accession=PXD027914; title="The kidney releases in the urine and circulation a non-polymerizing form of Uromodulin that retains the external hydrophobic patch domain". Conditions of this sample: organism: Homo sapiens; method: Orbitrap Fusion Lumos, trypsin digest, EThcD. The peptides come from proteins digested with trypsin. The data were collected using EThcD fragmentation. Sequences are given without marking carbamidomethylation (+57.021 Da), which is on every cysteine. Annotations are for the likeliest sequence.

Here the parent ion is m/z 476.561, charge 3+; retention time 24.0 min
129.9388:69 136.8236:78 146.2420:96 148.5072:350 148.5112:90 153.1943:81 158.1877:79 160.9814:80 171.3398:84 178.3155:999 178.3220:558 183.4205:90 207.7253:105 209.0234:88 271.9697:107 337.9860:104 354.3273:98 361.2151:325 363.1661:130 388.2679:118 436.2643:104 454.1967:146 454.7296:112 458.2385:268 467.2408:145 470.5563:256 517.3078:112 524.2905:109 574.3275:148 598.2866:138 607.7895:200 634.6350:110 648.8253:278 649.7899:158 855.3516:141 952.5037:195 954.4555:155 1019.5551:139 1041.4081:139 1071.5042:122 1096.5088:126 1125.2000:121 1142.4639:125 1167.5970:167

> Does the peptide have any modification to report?
Yes; oxidation on M7 and oxidation on M8.

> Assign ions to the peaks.
855.3516 is z7+, 1041.4081 is z9+, 1142.4639 is z10+, 388.2679 is c3+, 517.3078 is c4+, 574.3275 is c5+, 1096.5088 is c9+, 649.7899 is c11++, 470.5563 is prec-H2O+++

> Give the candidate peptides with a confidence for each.
LRTEGDM[Oxidation]M[Oxidation]LAMK
Probability correct: 95%